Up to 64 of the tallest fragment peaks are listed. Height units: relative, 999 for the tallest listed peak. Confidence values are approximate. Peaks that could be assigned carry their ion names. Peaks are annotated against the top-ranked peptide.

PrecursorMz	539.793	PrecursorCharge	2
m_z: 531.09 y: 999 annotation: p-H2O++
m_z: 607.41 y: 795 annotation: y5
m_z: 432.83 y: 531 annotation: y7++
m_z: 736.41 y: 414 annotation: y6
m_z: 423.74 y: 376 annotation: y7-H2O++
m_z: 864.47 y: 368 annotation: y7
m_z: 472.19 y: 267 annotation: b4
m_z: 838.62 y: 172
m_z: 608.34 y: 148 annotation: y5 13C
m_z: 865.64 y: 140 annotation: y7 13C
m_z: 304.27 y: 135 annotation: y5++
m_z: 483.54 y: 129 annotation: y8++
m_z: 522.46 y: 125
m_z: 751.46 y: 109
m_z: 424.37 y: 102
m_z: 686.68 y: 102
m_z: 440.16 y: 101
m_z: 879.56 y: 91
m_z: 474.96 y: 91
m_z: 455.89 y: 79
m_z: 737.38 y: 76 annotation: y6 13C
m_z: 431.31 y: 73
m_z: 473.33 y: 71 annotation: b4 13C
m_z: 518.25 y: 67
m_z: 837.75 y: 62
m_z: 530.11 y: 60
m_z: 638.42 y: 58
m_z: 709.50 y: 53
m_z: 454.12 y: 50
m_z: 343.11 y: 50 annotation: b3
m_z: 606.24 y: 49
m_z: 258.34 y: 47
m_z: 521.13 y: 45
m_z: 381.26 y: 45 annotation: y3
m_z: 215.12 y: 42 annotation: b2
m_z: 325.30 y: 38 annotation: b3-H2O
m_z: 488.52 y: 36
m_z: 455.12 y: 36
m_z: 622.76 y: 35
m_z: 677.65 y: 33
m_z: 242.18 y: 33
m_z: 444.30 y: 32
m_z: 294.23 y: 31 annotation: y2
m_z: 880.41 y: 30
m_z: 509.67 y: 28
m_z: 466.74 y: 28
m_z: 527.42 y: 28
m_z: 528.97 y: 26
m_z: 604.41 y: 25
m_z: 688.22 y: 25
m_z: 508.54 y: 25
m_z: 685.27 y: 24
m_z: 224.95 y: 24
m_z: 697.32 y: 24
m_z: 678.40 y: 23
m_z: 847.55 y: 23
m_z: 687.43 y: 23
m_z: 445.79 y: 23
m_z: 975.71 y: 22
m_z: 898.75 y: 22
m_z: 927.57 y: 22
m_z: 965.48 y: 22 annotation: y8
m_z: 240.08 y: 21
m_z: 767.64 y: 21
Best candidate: LTQEPESIR[Label:13C(6)]
P(correct): 0.99
Other contenders: none close
Modified residues: a heavy SILAC label on R9; Chemical formula: C39[13C]6H77N13O17; Calculated monoisotopic mass: 1077.5762 Da; Explained intensity: 68%; Neutral mass: 1077.571 Da; Stretches of unproven order: P5-E6, I8-R9

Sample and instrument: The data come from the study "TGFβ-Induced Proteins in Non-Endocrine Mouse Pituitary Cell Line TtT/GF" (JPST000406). The material is from Mus musculus. Recorded for this sample: strain: TtT/GF; material: cultured cells; silac mix: vehicle (light) and TGFβ (heavy); fraction: fraction 4. Protease used: trypsin. Instrument: LTQ Orbitrap. The fragment scans are low resolution (about ±0.5 m/z).